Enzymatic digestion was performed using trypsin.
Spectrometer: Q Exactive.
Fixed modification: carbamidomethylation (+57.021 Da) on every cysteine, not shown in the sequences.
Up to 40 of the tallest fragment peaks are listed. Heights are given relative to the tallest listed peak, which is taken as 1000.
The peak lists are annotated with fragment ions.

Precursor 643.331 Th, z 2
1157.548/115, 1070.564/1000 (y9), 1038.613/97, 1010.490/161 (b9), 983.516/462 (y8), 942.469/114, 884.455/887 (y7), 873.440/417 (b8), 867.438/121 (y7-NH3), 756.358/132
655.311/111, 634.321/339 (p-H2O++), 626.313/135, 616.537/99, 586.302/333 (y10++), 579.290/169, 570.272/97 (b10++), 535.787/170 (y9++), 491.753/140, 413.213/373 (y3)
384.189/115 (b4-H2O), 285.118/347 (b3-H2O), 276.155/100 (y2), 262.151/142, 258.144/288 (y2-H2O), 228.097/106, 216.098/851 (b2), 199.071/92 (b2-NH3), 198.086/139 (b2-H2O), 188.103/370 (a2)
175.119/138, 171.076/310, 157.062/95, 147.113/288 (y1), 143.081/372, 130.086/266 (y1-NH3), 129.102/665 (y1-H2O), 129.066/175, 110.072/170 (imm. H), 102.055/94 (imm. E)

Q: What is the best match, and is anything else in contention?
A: NTSVSLRDHEK 99%

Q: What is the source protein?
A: FARP2 (MEDL_32706, A0A8S3SE99), residues 428 to 438.